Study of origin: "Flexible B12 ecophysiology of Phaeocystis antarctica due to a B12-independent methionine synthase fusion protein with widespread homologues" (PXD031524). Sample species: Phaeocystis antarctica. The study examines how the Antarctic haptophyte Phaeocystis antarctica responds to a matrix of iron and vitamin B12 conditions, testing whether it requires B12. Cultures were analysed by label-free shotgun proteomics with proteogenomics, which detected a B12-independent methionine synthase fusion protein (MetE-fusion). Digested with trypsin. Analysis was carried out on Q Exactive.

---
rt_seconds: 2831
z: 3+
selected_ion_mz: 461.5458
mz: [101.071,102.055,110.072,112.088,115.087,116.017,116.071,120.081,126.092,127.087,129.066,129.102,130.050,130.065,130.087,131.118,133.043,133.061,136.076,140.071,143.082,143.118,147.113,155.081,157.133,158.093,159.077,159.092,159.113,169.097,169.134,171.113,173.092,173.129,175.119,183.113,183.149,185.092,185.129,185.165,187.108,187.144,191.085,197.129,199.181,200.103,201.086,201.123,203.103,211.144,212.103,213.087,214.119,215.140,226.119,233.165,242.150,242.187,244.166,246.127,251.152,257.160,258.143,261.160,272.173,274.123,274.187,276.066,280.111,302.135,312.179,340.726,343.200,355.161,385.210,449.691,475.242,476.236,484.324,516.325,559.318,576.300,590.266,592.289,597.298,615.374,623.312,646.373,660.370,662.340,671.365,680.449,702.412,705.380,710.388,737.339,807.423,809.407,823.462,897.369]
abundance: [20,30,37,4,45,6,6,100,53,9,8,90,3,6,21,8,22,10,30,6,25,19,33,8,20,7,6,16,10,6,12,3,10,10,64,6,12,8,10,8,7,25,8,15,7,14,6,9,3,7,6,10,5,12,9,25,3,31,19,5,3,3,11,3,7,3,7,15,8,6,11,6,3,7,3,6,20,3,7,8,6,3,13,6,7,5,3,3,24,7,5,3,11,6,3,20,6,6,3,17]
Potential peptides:
1. AAETLC[Carbamidomethyl]FDYHR, probability 99%
Modifications: carbamidomethylation on C6; Elemental formula: C60H87N17O19S; Calculated monoisotopic mass: 1381.6085 Da; Precursor mass error: +5.1 ppm; Explained intensity: 34%; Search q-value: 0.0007; Source protein: NAD-dependent epimerase/dehydratase domain-containing protein (PANT1444_LOCUS9660, A0A7S0EJQ0); Protein positions: 171-181; Observed mass: 1381.616 Da; Order not fixed by the main ion series: E3-L5
Annotated peaks:
175.119 → y1+
312.179 → y2+
475.242 → y3+
590.266 → y4+
737.339 → y5+
897.369 → y6+
143.082 → b2+
158.093 → y1-NH3+
355.161 → b4-H2O+
115.087 → a2+
302.135 → AET internal
102.055 → imm. E
110.072 → imm. H
112.088 → imm. R-NH3
120.081 → imm. F
133.043 → imm. C(cam)
136.076 → imm. Y